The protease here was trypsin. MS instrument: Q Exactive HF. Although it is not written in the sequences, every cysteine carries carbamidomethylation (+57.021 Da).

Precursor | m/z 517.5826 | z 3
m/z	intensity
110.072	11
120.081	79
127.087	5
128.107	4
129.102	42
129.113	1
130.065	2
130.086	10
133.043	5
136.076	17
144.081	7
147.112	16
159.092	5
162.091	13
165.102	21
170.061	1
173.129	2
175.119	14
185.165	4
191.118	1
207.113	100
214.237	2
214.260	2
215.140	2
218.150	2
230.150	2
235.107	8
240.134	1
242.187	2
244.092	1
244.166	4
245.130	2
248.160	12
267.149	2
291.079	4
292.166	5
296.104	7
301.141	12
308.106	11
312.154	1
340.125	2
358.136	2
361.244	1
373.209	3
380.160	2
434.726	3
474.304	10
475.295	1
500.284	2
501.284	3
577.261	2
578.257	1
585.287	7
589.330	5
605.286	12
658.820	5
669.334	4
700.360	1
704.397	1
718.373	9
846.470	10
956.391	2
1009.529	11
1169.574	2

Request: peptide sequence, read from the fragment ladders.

Precursor (3+) at m/z 517.5826: neutral mass 1549.726 Da.

We read the y series from the C-terminus, starting from water plus a proton (19.018):
y1 147.112: +128.094 = K
y2 248.160: +101.048 = T
y3 361.244: +113.084 = L/I
y4 475.295: +114.051 = N
y5 589.330: +114.035 = N
y6 718.373: +129.043 = E
y7 846.470: +128.097 = K
y8 1009.529: +163.059 = Y
y9 1169.574: +160.045 = C(+57.02)
The last y ion falls 381.16 short of MH+, which corresponds to a gap (residues unknown)

Putting the steps together: [gap 381.16]CYKENNLTK. This is not a full sequence. L = Leu or Ile.

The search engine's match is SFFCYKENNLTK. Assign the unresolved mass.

Gap 381.16 -> SFF (381.169)
Calculated mass 1549.724 Da; observed 1549.726 Da.

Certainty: 99%
Peak identities:
ion	m/z
immonium F	120.081
y1-H2O	129.102
y1-NH3	130.086
immonium C(cam)	133.043
immonium Y	136.076
y1	147.112
a2	207.113
int(LT)	215.140
y2-H2O	230.150
b2	235.107
int(EN)	244.092
y2	248.160
int(YK)	292.166
int(FC)	308.106
int(ENN-H2O)	340.125
int(ENN)	358.136
y3	361.244
y4	475.295
y9++	585.287
y5	589.330
y10++	658.820
y6-H2O	700.360
y6	718.373
y7	846.470
y8	1009.529
y9	1169.574